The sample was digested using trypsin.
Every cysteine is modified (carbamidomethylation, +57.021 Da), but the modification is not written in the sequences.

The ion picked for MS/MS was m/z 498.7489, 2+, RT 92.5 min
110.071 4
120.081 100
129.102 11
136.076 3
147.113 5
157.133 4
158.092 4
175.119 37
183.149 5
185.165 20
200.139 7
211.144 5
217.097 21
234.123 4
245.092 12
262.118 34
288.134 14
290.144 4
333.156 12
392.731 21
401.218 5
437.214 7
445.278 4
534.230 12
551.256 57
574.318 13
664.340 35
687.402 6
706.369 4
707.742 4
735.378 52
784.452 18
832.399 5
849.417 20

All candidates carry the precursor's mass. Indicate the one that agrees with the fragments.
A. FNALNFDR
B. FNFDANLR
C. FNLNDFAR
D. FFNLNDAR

Result: A, FNALNFDR. Matched b and y ions: 9 for A, 4 for B, 4 for C and 2 for D.

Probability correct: 99%
Assigned peaks:
| m/z | ion |
|---|---|
| 120.081 | imm. F |
| 158.092 | y1-NH3+ |
| 175.119 | y1+ |
| 234.123 | a2+ |
| 245.092 | b2-NH3+ |
| 262.118 | b2+ |
| 290.144 | y2+ |
| 333.156 | b3+ |
| 437.214 | y3+ |
| 534.230 | y4-NH3+ |
| 551.256 | y4+ |
| 664.340 | y5+ |
| 735.378 | y6+ |
| 832.399 | y7-NH3+ |
| 849.417 | y7+ |